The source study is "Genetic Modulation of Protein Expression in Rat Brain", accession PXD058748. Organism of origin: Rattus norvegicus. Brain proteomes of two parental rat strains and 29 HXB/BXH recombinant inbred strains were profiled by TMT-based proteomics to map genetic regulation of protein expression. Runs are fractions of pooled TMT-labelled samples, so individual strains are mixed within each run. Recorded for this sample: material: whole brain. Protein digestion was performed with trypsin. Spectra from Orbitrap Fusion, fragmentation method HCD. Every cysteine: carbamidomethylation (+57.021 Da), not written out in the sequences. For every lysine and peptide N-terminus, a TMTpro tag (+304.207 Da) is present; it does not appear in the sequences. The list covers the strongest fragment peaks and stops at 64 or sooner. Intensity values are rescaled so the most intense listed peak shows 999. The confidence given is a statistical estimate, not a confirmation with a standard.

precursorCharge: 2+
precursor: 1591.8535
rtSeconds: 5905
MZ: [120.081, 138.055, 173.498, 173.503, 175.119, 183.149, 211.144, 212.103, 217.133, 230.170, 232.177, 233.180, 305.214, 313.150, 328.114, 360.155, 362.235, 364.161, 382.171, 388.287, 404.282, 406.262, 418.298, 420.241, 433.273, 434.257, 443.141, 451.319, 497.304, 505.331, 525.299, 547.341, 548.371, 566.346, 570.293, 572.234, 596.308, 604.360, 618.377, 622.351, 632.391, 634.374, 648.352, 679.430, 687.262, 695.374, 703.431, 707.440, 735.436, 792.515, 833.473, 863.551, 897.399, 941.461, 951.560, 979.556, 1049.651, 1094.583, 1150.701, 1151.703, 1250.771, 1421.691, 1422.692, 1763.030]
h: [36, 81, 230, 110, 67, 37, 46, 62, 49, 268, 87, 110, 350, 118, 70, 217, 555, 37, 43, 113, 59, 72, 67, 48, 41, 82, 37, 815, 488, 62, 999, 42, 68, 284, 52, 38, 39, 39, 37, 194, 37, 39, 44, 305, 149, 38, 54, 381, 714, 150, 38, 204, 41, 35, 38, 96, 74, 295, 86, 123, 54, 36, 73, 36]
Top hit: GYPLPFDPDDPNTSLVTSVAILDK
Certainty: 99%
Modifications: only the fixed ones
Chemical formula: C133[13C]14H230N28[15N]4O45
Calculated mass: 3181.7044 Da
Precursor error: -3.8 ppm
Matched intensity: 74%
Bond coverage: 14 of 23
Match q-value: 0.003
Order not fixed by the main ion series: P5-F6, P8-D10, P11-V16, S18-V19
Peak labels: y1 at 451.32; y2 at 566.35; y3 at 679.43; y4 at 792.52; y5 at 863.55; y7 at 1049.65; y8 at 1150.70; b1 at 362.24; b2 at 525.30; b3 at 622.35; b4 at 735.44; b6 at 979.56; b7 at 1094.58; b10 at 1421.69; a2 at 497.30; a4 at 707.44; a6 at 951.56; PL-28 internal at 183.15; PL internal at 211.14; PN internal at 212.10; PNT internal at 313.15; DPD internal at 328.11; PFD internal at 360.16; DPDD internal at 443.14; PLPFD internal at 570.29; PFDPD internal at 572.23; PFDPDD internal at 687.26; immonium F at 120.08; intact tag at 305.21